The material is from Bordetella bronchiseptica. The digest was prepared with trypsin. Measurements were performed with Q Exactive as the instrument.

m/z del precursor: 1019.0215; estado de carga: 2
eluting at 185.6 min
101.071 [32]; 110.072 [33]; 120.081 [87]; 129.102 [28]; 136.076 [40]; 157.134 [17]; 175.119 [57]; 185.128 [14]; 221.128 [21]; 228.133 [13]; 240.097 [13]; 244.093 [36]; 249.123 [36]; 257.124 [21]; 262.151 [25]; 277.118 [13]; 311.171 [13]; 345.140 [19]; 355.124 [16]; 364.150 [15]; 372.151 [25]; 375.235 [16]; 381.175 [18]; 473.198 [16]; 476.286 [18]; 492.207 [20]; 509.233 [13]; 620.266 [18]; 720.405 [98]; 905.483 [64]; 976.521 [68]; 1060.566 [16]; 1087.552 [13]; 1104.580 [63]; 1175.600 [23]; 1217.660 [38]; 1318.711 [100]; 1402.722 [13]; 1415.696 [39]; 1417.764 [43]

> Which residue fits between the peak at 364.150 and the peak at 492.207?
A gap of 128.057 fits glutamine (Q), residue mass 128.059.

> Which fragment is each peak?
175.119 (y1) | 262.151 (y2) | 375.235 (y3) | 476.286 (y4) | 720.405 (y6) | 905.483 (y8) | 976.521 (y9) | 1104.580 (y10) | 1217.660 (y11) | 1318.711 (y12) | 249.123 (b2) | 364.150 (b3) | 492.207 (b4) | 620.266 (b5) | 1087.552 (y10-NH3) | 221.128 (a2) | 228.133 (int. QV) | 244.093 (int. DQ) | 257.124 (int. QQ) | 345.140 (int. TDQ) | 372.151 (int. DQQ) | 473.198 (int. TDQQ) | 101.071 (immonium Q) | 120.081 (immonium F)

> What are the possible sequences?
FTDQQVTLQAGQPFTLSR
Match confidence: 99%

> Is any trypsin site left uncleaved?
It has none.

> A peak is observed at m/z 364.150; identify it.
That peak, m/z 364.150, is b3: the first 3 residues (FTD), charge 1+.